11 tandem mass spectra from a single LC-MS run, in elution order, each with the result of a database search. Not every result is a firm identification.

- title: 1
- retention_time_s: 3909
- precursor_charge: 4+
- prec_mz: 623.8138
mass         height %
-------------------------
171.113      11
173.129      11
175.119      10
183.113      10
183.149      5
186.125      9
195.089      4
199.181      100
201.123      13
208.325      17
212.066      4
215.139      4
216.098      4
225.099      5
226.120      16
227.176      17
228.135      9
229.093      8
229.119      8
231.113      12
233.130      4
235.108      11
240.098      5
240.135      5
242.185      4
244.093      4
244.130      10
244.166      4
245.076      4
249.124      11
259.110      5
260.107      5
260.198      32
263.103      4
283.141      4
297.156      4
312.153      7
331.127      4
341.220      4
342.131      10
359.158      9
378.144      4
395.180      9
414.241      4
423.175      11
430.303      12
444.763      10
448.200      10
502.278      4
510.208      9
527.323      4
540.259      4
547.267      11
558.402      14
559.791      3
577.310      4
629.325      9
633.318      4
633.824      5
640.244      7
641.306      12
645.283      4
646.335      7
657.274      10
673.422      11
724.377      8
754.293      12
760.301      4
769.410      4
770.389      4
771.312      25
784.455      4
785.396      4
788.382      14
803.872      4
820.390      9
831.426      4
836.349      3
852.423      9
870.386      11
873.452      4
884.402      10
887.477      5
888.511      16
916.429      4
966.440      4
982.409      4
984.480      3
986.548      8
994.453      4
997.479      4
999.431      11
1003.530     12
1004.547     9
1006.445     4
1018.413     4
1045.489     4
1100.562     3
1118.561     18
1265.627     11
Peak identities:
260.198 → y2
430.303 → y4
558.402 → y5
673.422 → y6
888.511 → y8
444.763 → y8++
1003.530 → y9
502.278 → y9++
1118.561 → y10
559.791 → y10++
1265.627 → y11
633.318 → y11++
227.176 → b2
341.220 → b3
997.479 → b9
242.185 → y2-H2O
784.455 → y7-NH3
1100.562 → y10-H2O
540.259 → b10-NH3++
199.181 → a2
331.127 → internal DSQ
423.175 → internal NNGH
633.824 → y11++ isotope
Likeliest peptide: IINNGHSFNVEFDDSQDKAVLK picked at isotope +2, probability 80% or IINN(+0.98)GHSFNVEFDDSQDKAVLK picked at isotope +1, probability 15%
Deamidation and a 13C precursor both add about 1 Da.

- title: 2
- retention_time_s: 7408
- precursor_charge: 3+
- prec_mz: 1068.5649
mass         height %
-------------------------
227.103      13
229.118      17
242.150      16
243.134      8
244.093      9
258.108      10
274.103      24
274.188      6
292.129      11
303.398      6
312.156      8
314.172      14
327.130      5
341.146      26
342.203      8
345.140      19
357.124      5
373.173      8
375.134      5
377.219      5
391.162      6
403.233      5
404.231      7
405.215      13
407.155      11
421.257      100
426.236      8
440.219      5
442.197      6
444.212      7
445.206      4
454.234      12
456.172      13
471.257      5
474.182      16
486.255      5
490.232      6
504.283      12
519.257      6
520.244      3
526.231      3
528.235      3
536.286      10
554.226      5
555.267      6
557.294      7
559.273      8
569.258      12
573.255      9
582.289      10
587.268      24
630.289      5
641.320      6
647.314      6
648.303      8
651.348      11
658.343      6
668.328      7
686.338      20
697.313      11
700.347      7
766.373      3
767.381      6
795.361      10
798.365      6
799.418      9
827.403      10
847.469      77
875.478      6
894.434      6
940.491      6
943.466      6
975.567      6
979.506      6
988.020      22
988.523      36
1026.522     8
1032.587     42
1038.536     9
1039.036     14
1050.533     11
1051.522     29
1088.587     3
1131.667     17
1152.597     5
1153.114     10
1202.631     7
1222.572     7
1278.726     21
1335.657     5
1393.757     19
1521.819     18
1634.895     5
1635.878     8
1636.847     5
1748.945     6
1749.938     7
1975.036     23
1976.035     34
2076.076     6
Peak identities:
403.233 → y3
504.283 → y4
651.348 → y5
847.469 → y7
975.567 → y8
1032.587 → y9
1131.667 → y10
1278.726 → y11
1393.757 → y12
1521.819 → y13
1634.895 → y14
1748.945 → y15
1975.036 → y17
988.020 → y17++
2076.076 → y18
1038.536 → y18++
1152.597 → y20++
486.255 → b5
557.294 → b6
686.338 → b7
799.418 → b8
979.506 → y17-NH3++
668.328 → b7-H2O
658.343 → a7
258.108 → internal GEA
274.103 → internal SGE
314.172 → internal AEL
341.146 → internal PEN
342.203 → internal ELV
345.140 → internal SGEA
373.173 → internal VSGE
391.162 → internal QDF
442.197 → internal TPEN
454.234 → internal PENL
490.232 → internal QDFV
582.289 → internal PENLQ
697.313 → internal PENLQD
988.523 → y17++ isotope
1039.036 → y18++ isotope
1749.938 → y15 isotope
1976.035 → y17 isotope
Likeliest peptide: IVSGEAELVEVTPENLQDFVGKPVFTVER picked at isotope +2, probability 80% or IVSGEAELVEVTPEN(+0.98)LQDFVGKPVFTVER picked at isotope +1, probability 20%
Deamidation and a 13C precursor both add about 1 Da.

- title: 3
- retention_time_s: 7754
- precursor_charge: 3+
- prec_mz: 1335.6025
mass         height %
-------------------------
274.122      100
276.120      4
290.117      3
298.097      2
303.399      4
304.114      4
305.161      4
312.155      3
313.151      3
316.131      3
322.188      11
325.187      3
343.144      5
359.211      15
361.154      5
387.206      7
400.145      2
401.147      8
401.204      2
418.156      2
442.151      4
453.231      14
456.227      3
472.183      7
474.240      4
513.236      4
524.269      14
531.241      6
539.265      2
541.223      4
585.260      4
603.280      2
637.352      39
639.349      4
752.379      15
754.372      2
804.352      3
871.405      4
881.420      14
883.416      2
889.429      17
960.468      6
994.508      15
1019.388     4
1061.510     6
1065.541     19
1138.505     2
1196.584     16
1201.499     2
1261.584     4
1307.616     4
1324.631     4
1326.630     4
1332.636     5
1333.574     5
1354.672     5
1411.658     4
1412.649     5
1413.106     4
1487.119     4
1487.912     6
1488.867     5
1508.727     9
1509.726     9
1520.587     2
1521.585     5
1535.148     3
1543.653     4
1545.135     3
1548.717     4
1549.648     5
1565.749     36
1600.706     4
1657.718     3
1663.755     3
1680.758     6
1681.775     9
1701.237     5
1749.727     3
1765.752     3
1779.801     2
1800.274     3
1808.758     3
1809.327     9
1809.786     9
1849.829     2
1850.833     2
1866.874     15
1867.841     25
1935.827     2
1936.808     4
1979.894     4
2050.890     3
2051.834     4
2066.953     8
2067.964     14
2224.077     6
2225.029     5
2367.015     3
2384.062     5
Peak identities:
322.188 → y2
453.231 → y3
524.269 → y4
637.352 → y5
752.379 → y6
881.420 → y7
994.508 → y8
1065.541 → y9
1196.584 → y10
1324.631 → y11
1411.658 → y12
1508.727 → y13
1565.749 → y14
1680.758 → y15
1809.786 → y16
1979.894 → y18
2066.953 → y19
1543.653 → y28++
1808.758 → y33++
274.122 → b3
387.206 → b4
474.240 → b5
603.280 → b6
804.352 → b8
1936.808 → b18
305.161 → y2-NH3
1307.616 → y11-NH3
1548.717 → y14-NH3
1663.755 → y15-NH3
1849.829 → y17-NH3
1535.148 → y28-NH3++
1800.274 → y33-NH3++
456.227 → b5-H2O
585.260 → b6-H2O
359.211 → a4
298.097 → internal HC(+57.02)
304.114 → internal SES
313.151 → internal PSQ
401.204 → internal AISE
418.156 → internal SESN
442.151 → internal C(+57.02)GSH
1412.649 → y12 isotope
1509.726 → y13 isotope
1681.775 → y15 isotope
1850.833 → y17-NH3 isotope
2067.964 → y19 isotope
Likeliest peptide: MAAISESNIN(+0.98)FC(+57.02)GSHC(+57.02)GVSIGEDGPSQMALEDLAMFR picked at isotope +2, probability 65% or MAAISESNINFC(+57.02)GSHC(+57.02)GVSIGEDGPSQMALEDLAMFR picked at isotope +3, probability 20%
Deamidation and a 13C precursor both add about 1 Da.

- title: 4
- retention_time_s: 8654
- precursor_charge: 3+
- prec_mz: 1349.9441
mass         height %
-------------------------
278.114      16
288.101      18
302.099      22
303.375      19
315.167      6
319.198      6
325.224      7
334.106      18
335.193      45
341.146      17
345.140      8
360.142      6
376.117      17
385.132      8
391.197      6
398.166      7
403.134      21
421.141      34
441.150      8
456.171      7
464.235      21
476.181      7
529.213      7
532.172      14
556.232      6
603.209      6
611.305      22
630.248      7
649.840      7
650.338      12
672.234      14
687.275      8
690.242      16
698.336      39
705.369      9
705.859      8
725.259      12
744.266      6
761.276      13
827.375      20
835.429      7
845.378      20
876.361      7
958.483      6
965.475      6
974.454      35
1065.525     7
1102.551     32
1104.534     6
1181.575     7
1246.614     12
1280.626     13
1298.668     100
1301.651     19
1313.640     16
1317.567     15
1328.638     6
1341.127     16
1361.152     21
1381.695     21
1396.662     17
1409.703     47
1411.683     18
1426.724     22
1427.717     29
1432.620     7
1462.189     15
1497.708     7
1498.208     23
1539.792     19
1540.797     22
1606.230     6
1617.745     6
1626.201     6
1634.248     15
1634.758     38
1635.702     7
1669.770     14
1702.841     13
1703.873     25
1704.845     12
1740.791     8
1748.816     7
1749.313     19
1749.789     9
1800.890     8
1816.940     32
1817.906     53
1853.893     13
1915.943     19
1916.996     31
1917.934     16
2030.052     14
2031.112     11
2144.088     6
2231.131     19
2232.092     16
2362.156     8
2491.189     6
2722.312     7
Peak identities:
335.193 → y3
464.235 → y4
611.305 → y5
698.336 → y6
827.375 → y7
974.454 → y8
1102.551 → y9
1298.668 → y11
649.840 → y11++
1427.717 → y12
1540.797 → y13
1703.873 → y14
1817.906 → y15
1916.996 → y16
2030.052 → y17
2144.088 → y18
2231.131 → y19
2362.156 → y20
1181.575 → y20++
2491.189 → y21
1361.152 → y23++
1396.662 → y24++
1462.189 → y25++
1497.708 → y26++
1634.248 → y29++
1669.770 → y30++
1748.816 → y32++
421.141 → b4
1409.703 → y12-H2O
1800.890 → y15-NH3
288.101 → b3-H2O
403.134 → b4-H2O
532.172 → b5-H2O
690.242 → b7-H2O
761.276 → b8-H2O
278.114 → a3
302.099 → internal DEG
315.167 → internal SNL
325.224 → internal PVK
334.106 → internal SMD
345.140 → internal AGSE
360.142 → internal TEE
376.117 → internal MDE
391.197 → internal NYI
650.338 → y11++ isotope
1498.208 → y26++ isotope
1634.758 → y29++ isotope
1749.313 → y32++ isotope
Likeliest peptide: SSMDEGTAGSEAMATEEMSNLVNYIQ(+0.98)PVKFESFETSK picked at isotope +2, probability 50% or SSMDEGTAGSEAMATEEMSNLVN(+0.98)YIQPVKFESFETSK picked at isotope +2, probability 40%

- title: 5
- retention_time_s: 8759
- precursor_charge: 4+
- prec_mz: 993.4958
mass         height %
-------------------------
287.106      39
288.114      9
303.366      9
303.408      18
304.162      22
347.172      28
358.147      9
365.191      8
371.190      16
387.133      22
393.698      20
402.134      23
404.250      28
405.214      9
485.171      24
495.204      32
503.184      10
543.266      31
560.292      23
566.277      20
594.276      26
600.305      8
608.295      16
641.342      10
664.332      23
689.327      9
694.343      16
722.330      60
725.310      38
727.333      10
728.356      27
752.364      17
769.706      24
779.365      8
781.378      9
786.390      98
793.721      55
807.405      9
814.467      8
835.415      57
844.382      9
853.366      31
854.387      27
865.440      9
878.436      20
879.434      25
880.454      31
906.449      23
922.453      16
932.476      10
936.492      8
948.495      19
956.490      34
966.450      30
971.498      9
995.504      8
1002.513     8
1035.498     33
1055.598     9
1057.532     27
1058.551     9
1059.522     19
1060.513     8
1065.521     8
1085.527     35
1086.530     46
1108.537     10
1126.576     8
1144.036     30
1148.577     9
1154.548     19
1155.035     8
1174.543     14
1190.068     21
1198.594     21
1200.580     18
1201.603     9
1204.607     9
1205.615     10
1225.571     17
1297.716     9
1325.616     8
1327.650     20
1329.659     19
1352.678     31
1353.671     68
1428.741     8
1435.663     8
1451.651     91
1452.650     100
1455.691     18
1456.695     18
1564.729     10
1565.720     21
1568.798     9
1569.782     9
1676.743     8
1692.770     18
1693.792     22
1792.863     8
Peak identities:
560.292 → y4
689.327 → y5
786.390 → y6
393.698 → y6++
956.490 → y8
1057.532 → y9
1204.607 → y10
769.706 → b20+++
543.266 → y4-NH3
365.191 → b3-H2O
608.295 → b5-NH3
304.162 → b5-H2O++
694.343 → b6-H2O
1205.615 → y10 isotope
Likeliest peptide: ERPEISLPSDFEHTIHVGFDAVTGEFTGIPEQWAR picked at isotope +3, probability 60%

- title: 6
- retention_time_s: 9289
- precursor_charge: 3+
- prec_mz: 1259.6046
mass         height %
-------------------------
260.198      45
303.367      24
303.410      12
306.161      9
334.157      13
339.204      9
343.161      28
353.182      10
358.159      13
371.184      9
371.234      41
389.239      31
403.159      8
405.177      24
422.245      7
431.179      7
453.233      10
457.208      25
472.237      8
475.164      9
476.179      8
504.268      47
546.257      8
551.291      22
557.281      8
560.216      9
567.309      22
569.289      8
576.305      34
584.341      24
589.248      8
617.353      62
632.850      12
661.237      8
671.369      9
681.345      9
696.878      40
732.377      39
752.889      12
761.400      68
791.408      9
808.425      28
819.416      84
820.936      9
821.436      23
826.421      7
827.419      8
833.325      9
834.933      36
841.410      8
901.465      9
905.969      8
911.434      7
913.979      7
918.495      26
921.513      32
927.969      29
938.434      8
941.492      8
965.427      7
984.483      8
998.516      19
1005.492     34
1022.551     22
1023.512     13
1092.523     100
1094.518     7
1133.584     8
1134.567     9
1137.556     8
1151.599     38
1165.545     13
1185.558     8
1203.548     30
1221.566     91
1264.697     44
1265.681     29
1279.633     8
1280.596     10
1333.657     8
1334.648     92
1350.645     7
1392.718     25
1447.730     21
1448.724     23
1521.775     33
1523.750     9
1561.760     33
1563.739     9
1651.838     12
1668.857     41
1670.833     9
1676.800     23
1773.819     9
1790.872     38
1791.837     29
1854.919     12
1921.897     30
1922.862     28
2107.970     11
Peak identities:
260.198 → y2
389.239 → y3
504.268 → y4
617.353 → y5
732.377 → y6
819.416 → y7
1005.492 → y8
1092.523 → y9
1221.566 → y10
1334.648 → y11
1447.730 → y12
1561.760 → y13
1676.800 → y14
1791.837 → y15
1922.862 → y16
371.234 → b3
584.341 → b5
671.369 → b6
808.425 → b7
921.513 → b8
1022.551 → b9
1151.599 → b10
576.305 → b10++
1264.697 → b11
632.850 → b11++
696.878 → b12++
1521.775 → b13
761.400 → b13++
1668.857 → b14
834.933 → b14++
1854.919 → b15
927.969 → b15++
1165.545 → b19++
1203.548 → y10-H2O
1773.819 → y15-H2O
567.309 → b5-NH3
791.408 → b7-NH3
1133.584 → b10-H2O
1134.567 → b10-NH3
752.889 → b13-NH3++
1651.838 → b14-NH3
826.421 → b14-NH3++
984.483 → b16-H2O++
306.161 → internal FW-CO
334.157 → internal FW
343.161 → internal ENV
358.159 → internal LDE
403.159 → internal ESW
405.177 → internal QEF
431.179 → internal SDLD
472.237 → internal TELQ
476.179 → internal SWSD
1448.724 → y12 isotope
Likeliest peptide: KIENVSHLTELQEFWMN(+0.98)DNLLESWSDLDELK, probability 80% or KIENVSHLTELQEFWMNDNLLESWSDLDELK picked at isotope +1, probability 5%
Deamidation and a 13C precursor both add about 1 Da.

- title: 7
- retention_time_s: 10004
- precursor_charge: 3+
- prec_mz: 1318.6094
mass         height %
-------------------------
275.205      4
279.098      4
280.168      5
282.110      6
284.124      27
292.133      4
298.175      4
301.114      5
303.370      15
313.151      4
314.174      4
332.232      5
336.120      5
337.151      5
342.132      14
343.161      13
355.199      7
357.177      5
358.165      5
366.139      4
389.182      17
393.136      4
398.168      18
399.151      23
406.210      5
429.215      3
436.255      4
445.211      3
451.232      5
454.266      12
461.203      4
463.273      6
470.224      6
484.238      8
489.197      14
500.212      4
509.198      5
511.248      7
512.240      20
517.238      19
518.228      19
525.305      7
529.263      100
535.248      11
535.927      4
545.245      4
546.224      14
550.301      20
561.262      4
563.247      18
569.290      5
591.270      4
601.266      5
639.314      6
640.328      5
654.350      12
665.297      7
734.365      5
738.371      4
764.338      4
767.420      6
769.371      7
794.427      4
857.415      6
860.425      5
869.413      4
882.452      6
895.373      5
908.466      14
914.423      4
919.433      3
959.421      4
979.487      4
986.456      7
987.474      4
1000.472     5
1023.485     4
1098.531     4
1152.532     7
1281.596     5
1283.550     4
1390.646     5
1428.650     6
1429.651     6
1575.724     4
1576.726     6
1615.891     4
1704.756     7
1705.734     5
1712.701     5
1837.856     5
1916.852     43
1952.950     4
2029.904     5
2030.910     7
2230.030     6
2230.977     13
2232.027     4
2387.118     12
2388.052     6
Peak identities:
275.205 → y2
332.232 → y3
463.273 → y4
550.301 → y5
794.427 → y7
908.466 → y8
1023.485 → y9
1152.532 → y10
1281.596 → y11
1428.650 → y12
1575.724 → y13
1704.756 → y14
1916.852 → y16
2029.904 → y17
2230.030 → y19
336.120 → b3
563.247 → b5
1390.646 → y25-H2O++
545.245 → b5-H2O
546.224 → b5-NH3
764.338 → b7-NH3
895.373 → b8-NH3
535.248 → a5
280.168 → internal PSL-H2O
298.175 → internal PSL
314.174 → internal AEL
342.132 → internal PDE
343.161 → internal DNL
355.199 → internal PSLG
357.177 → internal GVAE
445.211 → internal AMEI
454.266 → internal PSLGV
489.197 → internal PDEF
525.305 → internal PSLGVA
1429.651 → y12 isotope
1576.726 → y13 isotope
2030.910 → y17 isotope
Likeliest peptide: GYDNLFAMEIDPSLGVAELPDEFFEEDNMLSMGKK picked at isotope +2, probability 98%
Elemental formula: C175H263N39O59S3 | Monoisotopic mass: 3950.7940 Da | Backbone bonds with an ion: 17 of 34 | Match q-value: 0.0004 | Order not shown by the fragments: G1-D3, N4-L5, F6-V16, A17-E18, P20-D21, M29-L30

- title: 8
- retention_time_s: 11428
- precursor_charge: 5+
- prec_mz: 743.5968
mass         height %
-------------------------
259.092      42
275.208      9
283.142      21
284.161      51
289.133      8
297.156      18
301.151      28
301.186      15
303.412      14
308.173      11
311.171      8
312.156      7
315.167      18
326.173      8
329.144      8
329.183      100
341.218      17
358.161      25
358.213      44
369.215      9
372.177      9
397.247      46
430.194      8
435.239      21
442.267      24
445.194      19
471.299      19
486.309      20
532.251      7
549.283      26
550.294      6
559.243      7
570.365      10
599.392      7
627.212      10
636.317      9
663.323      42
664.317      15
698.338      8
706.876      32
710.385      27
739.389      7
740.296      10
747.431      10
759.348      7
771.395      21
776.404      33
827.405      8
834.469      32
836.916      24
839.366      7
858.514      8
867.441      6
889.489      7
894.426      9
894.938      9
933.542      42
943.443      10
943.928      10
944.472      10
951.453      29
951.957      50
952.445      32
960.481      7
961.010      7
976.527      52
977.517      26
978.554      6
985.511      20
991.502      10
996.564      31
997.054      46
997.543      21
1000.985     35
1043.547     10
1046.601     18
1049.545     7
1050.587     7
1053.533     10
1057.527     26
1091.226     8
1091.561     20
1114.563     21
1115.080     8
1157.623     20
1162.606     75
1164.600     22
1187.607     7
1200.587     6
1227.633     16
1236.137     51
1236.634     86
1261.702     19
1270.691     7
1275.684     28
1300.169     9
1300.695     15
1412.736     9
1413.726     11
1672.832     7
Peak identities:
275.208 → y2
435.239 → y3
549.283 → y4
663.323 → y5
776.404 → y6
889.489 → y7
976.527 → y8
1162.606 → y9
1275.684 → y10
1412.736 → y11
706.876 → y11++
771.395 → y12++
1672.832 → y13
836.916 → y13++
894.426 → y14++
951.453 → y15++
1000.985 → y16++
1057.527 → y17++
1187.607 → y19++
1236.137 → y20++
1300.169 → y21++
1091.226 → y27+++
329.183 → b3
442.267 → b4
1114.563 → b10
532.251 → y4-NH3
1227.633 → y20-NH3++
311.171 → b3-H2O
312.156 → b3-NH3
301.186 → a3
329.144 → internal VND
341.218 → internal NII
358.161 → internal VEE
358.213 → internal PFI
372.177 → internal EEL
445.194 → internal SVEE
471.299 → internal PFIL
486.309 → internal LKPF
570.365 → internal PFILV
951.957 → y15++ isotope
1091.561 → y27+++ isotope
1236.634 → y20++ isotope
Likeliest peptide: TNIIN(+0.98)SVEELKPFILVNDMEHLWSLLNNC(+57.02)KK picked at isotope +1, probability 60% or TNIINSVEELKPFILVNDMEHLWSLLNNC(+57.02)KK picked at isotope +2, probability 25%
Deamidation and a 13C precursor both add about 1 Da.

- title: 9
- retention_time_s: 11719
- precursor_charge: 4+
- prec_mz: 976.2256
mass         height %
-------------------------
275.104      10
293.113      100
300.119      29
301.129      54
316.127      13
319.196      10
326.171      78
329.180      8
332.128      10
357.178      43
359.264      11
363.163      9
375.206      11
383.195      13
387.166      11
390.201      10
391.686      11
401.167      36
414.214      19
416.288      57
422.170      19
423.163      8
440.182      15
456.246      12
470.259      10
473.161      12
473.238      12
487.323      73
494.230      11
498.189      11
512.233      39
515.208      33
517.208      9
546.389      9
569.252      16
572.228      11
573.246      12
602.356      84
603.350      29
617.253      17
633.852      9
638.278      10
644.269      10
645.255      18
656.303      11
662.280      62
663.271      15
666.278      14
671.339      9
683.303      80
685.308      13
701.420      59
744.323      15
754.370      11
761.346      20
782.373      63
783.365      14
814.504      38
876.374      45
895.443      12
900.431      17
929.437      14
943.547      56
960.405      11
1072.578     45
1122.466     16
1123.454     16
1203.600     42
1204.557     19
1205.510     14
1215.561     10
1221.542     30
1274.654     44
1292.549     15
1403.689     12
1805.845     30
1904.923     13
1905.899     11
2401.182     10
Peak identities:
359.264 → y3
416.288 → y4
487.323 → y5
602.356 → y6
701.420 → y7
814.504 → y8
943.547 → y9
1072.578 → y10
1274.654 → y12
1403.689 → y13
1805.845 → y16
1904.923 → y17
293.113 → b2
440.182 → b3
1122.466 → b10
1221.542 → b11
275.104 → b2-H2O
422.170 → b3-H2O
300.119 → internal PSD
326.171 → internal PLD
332.128 → internal EAM
357.178 → internal DAGL
363.163 → internal TNF
383.195 → internal PLDG
387.166 → internal WEA
401.167 → internal PSDT
473.238 → internal FPLD
512.233 → internal PLDGE
515.208 → internal PSDTN
569.252 → internal PLDGEG
662.280 → internal PSDTNF
Likeliest peptide: EYFPLDGEGNVIPSDTNFVDTWEAMEELVDAGLVK picked at isotope +2, probability 75% or EYFPLDGEGNVIPSDTN(+0.98)FVDTWEAMEELVDAGLVK picked at isotope +1, probability 10%
Deamidation and a 13C precursor both add about 1 Da.

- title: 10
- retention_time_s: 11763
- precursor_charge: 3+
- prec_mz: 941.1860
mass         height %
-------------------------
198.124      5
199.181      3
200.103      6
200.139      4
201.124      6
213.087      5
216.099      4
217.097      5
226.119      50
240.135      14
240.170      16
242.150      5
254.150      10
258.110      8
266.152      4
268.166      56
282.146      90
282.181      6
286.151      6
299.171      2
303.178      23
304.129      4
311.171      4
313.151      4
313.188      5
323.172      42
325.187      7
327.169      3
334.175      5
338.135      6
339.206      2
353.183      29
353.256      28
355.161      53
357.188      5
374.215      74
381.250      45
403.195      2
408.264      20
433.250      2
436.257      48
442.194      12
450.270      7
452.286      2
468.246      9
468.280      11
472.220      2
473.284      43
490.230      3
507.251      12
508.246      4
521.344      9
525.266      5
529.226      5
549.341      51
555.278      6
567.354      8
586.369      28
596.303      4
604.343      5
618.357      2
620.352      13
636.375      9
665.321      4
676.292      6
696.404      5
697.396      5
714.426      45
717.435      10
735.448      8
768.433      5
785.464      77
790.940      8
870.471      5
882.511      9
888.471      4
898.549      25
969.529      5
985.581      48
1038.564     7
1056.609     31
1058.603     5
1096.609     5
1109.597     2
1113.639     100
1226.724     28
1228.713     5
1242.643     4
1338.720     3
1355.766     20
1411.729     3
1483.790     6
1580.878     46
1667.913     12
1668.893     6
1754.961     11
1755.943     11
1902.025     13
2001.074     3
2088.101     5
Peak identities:
303.178 → y3
374.215 → y4
473.284 → y5
436.257 → y9++
1580.878 → y16
790.940 → y16++
286.151 → y3-NH3
357.188 → y4-NH3
199.181 → a2
Likeliest peptide: LLLAYAYSGRMAGVRPDNVAEVVAGAR picked at isotope +2, probability 30%

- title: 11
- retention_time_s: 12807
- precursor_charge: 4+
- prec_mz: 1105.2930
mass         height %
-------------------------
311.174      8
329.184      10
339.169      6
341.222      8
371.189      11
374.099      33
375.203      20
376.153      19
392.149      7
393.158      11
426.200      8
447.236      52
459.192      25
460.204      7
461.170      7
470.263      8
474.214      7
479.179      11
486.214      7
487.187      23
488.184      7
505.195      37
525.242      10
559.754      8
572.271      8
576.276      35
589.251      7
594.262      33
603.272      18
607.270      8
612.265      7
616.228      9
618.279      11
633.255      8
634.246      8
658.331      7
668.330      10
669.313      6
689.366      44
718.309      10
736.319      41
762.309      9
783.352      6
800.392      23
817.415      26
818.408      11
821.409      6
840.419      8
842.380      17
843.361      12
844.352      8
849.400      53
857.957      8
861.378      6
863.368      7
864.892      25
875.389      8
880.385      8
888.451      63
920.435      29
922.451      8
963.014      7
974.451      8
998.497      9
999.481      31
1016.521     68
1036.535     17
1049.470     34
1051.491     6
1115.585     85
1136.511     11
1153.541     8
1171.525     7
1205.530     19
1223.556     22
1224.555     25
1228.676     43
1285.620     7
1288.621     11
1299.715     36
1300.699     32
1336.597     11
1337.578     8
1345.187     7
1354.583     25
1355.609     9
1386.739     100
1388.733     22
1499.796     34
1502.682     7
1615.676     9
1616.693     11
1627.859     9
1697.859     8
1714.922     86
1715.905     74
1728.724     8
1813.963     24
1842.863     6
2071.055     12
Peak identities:
447.236 → y3
576.276 → y4
689.366 → y5
817.415 → y6
888.451 → y7
1016.521 → y8
1115.585 → y9
1228.676 → y10
1299.715 → y11
1386.739 → y12
1499.796 → y13
1627.859 → y14
1714.922 → y15
857.957 → y15++
1813.963 → y16
1036.535 → y18++
1288.621 → y22++
1345.187 → y23++
392.149 → b3
479.179 → b4
607.270 → b5
736.319 → b6
849.400 → b7
920.435 → b8
1049.470 → b9
525.242 → b9++
1136.511 → b10
1223.556 → b11
612.265 → b11++
1354.583 → b12
1615.676 → b14
864.892 → b15++
800.392 → y6-NH3
998.497 → y8-H2O
999.481 → y8-NH3
1697.859 → y15-NH3
963.014 → y17-H2O++
461.170 → b4-H2O
589.251 → b5-H2O
718.309 → b6-H2O
559.754 → b10-H2O++
1205.530 → b11-H2O
603.272 → b11-H2O++
1336.597 → b12-H2O
1337.578 → b12-NH3
821.409 → a7
311.174 → internal SQL-H2O
329.184 → internal SQL
371.189 → internal QLE
375.203 → internal FNL
376.153 → internal M(+15.99)DI
393.158 → internal MFN
460.204 → internal DESK
470.263 → internal NLLE
505.195 → internal LEM(+15.99)D
1224.555 → b11 isotope
Likeliest peptide: FDESKEIAESSMFNLLEM(+15.99)DIEQ(+0.98)VSQLSALVQAQLEYHK picked at isotope +1, probability 60% or FDESKEIAESSMFNLLEM(+15.99)DIEQVSQLSALVQAQLEYHK picked at isotope +2, probability 25%
Deamidation and a 13C precursor both add about 1 Da.

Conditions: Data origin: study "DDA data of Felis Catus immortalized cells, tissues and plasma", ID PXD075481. Species: Felis catus. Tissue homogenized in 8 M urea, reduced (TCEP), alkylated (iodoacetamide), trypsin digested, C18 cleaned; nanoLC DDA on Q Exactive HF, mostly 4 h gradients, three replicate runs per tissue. The sample was digested using trypsin. Acquisition details: instrument Q Exactive HF, fragmentation HCD.